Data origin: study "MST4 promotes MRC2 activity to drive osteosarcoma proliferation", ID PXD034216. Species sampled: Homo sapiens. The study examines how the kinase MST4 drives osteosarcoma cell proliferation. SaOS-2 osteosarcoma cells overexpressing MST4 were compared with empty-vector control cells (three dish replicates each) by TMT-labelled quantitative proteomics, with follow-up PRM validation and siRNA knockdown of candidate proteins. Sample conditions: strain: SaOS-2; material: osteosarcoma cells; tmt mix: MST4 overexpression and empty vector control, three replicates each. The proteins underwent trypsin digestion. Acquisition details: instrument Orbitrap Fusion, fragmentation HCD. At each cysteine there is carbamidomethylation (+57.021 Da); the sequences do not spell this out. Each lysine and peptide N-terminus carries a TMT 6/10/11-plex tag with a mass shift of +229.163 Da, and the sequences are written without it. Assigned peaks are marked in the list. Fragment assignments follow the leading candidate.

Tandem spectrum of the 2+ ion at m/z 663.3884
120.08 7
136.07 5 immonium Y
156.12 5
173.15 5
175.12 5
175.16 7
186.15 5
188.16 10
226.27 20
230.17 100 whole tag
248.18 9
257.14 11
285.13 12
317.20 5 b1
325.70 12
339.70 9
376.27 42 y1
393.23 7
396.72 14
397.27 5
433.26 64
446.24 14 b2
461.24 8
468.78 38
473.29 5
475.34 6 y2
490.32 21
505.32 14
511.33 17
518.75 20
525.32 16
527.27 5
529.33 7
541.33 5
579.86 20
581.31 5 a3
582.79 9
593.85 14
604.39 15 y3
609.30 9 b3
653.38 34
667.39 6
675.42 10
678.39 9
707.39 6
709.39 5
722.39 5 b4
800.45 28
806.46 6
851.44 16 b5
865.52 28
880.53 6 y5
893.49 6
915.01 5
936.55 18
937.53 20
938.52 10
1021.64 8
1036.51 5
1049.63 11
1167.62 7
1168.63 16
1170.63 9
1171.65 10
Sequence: SEYLEVK
Confidence: 90%
Monoisotopic mass: 1324.7644 Da
Precursor error: -1.6 ppm
Share of listed intensity explained: 26%
Backbone bonds with an ion: 6 of 6
Source protein: DNA polymerase alpha catalytic subunit (POLA1, P09884)
Measured neutral mass: 1324.762 Da